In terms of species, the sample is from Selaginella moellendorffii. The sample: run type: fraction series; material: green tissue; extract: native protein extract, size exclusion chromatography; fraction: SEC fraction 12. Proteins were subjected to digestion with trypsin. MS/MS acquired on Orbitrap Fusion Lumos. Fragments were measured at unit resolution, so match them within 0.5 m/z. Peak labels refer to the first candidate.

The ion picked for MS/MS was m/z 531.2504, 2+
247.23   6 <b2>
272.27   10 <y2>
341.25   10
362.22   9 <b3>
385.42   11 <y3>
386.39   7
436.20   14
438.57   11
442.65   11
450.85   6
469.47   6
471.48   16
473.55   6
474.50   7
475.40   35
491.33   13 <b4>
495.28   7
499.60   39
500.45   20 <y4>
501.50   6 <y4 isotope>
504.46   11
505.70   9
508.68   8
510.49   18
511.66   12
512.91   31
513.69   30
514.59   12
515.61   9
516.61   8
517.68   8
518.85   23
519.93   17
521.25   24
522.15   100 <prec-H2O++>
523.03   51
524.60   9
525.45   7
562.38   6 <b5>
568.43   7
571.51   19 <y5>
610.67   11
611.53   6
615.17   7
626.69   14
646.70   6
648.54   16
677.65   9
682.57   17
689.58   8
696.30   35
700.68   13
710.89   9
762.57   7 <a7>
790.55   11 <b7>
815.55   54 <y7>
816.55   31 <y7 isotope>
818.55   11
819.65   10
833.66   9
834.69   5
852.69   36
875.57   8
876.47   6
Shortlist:
#1 M[Oxidation]VDEADLPR, secure, 99%
Modifications: oxidation on M1 | Monoisotopic mass: 1060.4859 Da | Error: +0.3 ppm | Intensity explained: 30% | Bonds covered: 6 of 8 | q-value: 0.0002